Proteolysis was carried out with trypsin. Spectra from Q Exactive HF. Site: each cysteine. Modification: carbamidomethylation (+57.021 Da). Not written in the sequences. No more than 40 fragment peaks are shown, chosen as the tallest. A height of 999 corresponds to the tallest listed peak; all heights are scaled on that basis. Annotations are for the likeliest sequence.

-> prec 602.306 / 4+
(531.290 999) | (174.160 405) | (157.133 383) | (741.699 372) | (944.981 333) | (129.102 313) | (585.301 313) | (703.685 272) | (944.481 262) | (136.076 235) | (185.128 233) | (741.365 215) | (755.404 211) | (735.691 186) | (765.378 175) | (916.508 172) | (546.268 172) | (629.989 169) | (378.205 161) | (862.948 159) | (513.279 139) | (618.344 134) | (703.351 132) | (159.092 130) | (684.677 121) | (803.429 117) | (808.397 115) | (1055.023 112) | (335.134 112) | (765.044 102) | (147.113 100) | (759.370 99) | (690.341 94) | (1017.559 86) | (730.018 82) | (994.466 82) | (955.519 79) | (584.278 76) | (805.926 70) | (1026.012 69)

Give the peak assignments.
147.113 is y1; 618.344 is y6; 755.404 is y7; 378.205 is y7++; 955.519 is y9; 805.926 is y15++; 862.948 is y16++; 944.481 is y17++; 629.989 is y17+++; 1026.012 is y18++; 703.351 is y19+++; 741.365 is y20+++; 765.044 is y21+++; 185.128 is b2; 129.102 is y1-H2O; 157.133 is a2; 335.134 is internal NGY; 136.076 is Imm-Y; 703.685 is y19+++ 13C; 741.699 is y20+++ 13C; 765.378 is y21+++ 13C; 944.981 is y17++ 13C

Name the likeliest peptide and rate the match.
LANGYYNAARDELSIHDLATAK (confident)

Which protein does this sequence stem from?
DNA helicase (chd9, A0A165BUG4, Lactiplantibacillus plantarum), residues 137 to 158; the same sequence is also encoded elsewhere (other genes: 1).

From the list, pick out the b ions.
b2.